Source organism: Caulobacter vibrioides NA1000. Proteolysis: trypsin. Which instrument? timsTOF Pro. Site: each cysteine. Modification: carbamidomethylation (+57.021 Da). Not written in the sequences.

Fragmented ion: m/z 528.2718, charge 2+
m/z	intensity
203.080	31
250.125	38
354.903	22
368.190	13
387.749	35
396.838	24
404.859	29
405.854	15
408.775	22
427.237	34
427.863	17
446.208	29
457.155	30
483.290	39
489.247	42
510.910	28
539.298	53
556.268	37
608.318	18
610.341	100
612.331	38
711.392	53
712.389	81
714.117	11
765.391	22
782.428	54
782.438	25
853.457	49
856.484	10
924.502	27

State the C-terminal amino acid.
R, arginine.

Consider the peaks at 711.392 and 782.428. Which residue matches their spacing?
The distance between the peaks is 71.036, which fits the residue mass of alanine (A), 71.037.

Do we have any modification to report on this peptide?
Negative.

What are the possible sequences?
MAAATAGVAHR
Probability correct: 0.99

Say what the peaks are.
610.341 (y6) | 782.428 (y8) | 711.392 (y7) | 539.298 (y5) | 853.457 (y9) | 427.237 (y9^2+) | 446.208 (b5) | 924.502 (y10) | 765.391 (y8-NH3)

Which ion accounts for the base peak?
The peak at m/z 610.341 is the ion y6, which here means the last 6 residues (AGVAHR), charge 1+.

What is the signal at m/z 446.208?
The m/z 446.208 peak is b5, meaning the first 5 residues (MAAAT), charge 1+.

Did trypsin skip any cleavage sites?
None were missed.

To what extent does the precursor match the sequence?
The mass error is -4.9 ppm, as the calculated m/z is 528.2744.